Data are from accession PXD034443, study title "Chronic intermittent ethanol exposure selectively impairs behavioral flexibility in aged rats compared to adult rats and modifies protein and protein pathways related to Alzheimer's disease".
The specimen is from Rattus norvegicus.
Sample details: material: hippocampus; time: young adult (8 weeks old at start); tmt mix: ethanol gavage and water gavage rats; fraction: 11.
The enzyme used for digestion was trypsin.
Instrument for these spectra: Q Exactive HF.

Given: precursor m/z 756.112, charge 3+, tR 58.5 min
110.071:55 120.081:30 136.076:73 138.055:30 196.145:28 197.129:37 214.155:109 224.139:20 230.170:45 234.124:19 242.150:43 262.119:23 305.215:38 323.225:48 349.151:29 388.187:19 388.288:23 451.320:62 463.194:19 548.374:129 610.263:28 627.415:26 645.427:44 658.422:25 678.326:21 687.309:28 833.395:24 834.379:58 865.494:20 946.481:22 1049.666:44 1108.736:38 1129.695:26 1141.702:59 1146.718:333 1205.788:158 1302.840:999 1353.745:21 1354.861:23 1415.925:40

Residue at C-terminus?
Lysine, written K.

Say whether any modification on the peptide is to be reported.
Yes, record a TMTpro tag on K11 and a TMTpro tag on K14.

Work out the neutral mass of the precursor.
Evaluating 3 × (m/z − 1.00728) gives 2265.314 Da.

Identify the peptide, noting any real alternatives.
QIYGQNFIPPK[TMTpro]QPK[TMTpro]
Reliability: 99%

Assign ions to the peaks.
120.08,Imm-F
136.08,Imm-Y
214.16,a2
224.14,b2-18
234.12,int NF-28
242.15,b2
262.12,int NF
305.22,cleaved tag
349.15,int YGQ
388.19,b3-17
451.32,y1
463.19,int YGQN
548.37,y2
627.42,int PPK[TMTpro]
658.42,y3-18
687.31,b6-17
833.40,b7-18
834.38,b7-17
946.48,b8-18
1108.74,y4
1205.79,y5
1302.84,y6
1415.93,y7

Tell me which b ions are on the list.
b2.